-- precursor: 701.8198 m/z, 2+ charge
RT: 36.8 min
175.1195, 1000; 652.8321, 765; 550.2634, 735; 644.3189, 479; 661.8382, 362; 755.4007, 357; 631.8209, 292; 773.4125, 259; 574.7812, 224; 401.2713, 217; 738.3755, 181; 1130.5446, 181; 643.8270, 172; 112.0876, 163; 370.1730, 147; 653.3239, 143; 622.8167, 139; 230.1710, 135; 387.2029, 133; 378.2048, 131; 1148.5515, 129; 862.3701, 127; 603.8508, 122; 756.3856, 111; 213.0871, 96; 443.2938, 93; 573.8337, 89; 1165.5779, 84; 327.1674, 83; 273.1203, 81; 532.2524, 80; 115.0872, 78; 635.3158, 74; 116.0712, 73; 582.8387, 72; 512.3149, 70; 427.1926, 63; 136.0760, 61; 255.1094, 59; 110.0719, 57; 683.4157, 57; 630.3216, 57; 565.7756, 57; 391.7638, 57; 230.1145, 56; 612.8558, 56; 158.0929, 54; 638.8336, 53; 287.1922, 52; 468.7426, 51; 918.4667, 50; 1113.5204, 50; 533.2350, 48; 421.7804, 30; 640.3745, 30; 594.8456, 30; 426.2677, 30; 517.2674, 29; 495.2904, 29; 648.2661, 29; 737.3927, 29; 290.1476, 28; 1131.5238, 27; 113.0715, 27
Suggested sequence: [TMT6plex]-GRS[Phospho]QDYPDR
Posterior probability: 0.99
Alternative assignments: n/a
PTMs: a TMT 6/10/11-plex tag on the N-terminus and phosphorylation on S3
Molecular formula: C52[13C]4H89N17[15N]O22P
Theoretical neutral mass: 1401.6241 Da
Precursor error: +0.7 ppm
Backbone bonds with an ion: 6 of 8
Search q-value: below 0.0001
Protein: Regulating synaptic membrane exocytosis protein 1 (Rims1, Q99NE5)
Protein's organism: Mus musculus
Fragment ions:
m/z 175.1195: y1+
m/z 290.1476: y2+
m/z 387.2029: y3+
m/z 550.2634: y4+
m/z 287.1922: b1+
m/z 443.2938: b2+
m/z 427.1926: b5++
m/z 158.0929: y1-NH3+
m/z 273.1203: y2-NH3+
m/z 370.1730: y3-NH3+
m/z 532.2524: y4-H2O+
m/z 533.2350: y4-NH3+
m/z 648.2661: y5-NH3+
m/z 862.3701: y7-H3PO4+
m/z 426.2677: b2-NH3+
m/z 512.3149: b3-H3PO4+
m/z 640.3745: b4-H3PO4+
m/z 755.4007: b5-H3PO4+
m/z 378.2048: b5-H3PO4++
m/z 918.4667: b6-H3PO4+
m/z 1130.5446: b8-H3PO4+
m/z 565.7756: b8-H3PO4++
m/z 652.8321: parent-H3PO4++
m/z 213.0871: internal PD
m/z 112.0876: imm. R-NH3
m/z 136.0760: imm. Y
m/z 230.1710: intact tag

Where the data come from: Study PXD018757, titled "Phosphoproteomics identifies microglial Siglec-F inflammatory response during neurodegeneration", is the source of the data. This one is from Mus musculus. The sample: method: TMT labelled, phosphopeptide enrichment, LC-MS/MS. Proteins were digested with trypsin. Fragment ions were generated by HCD.